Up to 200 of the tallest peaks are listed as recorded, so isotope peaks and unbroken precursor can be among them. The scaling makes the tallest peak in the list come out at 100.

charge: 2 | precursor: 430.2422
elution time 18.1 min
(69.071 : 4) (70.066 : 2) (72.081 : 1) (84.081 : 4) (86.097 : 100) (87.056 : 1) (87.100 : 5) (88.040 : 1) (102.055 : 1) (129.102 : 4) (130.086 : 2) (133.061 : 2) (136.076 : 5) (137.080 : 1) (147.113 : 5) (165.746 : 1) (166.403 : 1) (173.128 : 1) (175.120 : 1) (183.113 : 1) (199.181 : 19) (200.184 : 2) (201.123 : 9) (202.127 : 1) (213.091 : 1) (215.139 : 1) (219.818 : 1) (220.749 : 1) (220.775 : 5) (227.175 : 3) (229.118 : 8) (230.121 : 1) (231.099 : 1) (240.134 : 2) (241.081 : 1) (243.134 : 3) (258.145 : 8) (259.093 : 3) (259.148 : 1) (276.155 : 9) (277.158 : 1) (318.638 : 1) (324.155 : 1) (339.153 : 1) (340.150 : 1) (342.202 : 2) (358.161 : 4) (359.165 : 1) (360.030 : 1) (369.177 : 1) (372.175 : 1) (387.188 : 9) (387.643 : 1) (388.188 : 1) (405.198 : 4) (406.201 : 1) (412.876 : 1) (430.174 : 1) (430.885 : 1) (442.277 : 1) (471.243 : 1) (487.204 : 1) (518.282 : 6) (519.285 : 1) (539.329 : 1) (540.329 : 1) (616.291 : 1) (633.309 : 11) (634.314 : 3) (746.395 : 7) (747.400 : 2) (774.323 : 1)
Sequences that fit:
1. ILDIEEK [almost certain, 98%]
Modifications: none
Chemical formula: C38H66N8O14
Theoretical neutral mass: 858.4698 Da
Error: -0.0 ppm
Bond coverage: 6 of 6
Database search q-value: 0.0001
Measured neutral mass: 858.470 Da
Fragment annotation:
147.113 → y1
276.155 → y2
405.198 → y3
518.282 → y4
633.309 → y5
746.395 → y6
227.175 → b2
342.202 → b3
129.102 → y1-H2O
130.086 → y1-NH3
258.145 → y2-H2O
387.188 → y3-H2O
199.181 → a2
201.123 → internal LD-CO
215.139 → internal IE-CO
229.118 → internal LD
231.099 → internal EE-CO
241.081 → internal EE-H2O
243.134 → internal IE
259.093 → internal EE
340.150 → internal DIE-H2O
358.161 → internal DIE
372.175 → internal IEE
471.243 → internal LDIE
487.204 → internal DIEE
84.081 → imm. K-NH3
86.097 → imm. L/I
88.040 → imm. D
102.055 → imm. E
87.100 → imm. L/I 13C
200.184 → a2 13C
202.127 → internal LD-CO 13C
230.121 → internal LD 13C
259.148 → y2-H2O 13C
277.158 → y2 13C
359.165 → internal DIE 13C
388.188 → y3-H2O 13C
406.201 → y3 13C
519.285 → y4 13C
634.314 → y5 13C
747.400 → y6 13C

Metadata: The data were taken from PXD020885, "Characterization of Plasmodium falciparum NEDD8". Species: Saccharomyces cerevisiae. Conditions of this sample: strain: BY4741; material: anti-HA immunoprecipitate of cell lysate; genotype: wild type; treatment: anti-HA immunoprecipitation; medium: YPD; extract: in-gel tryptic digest. enzyme=trypsin. Acquisition: HCD on Q Exactive HF.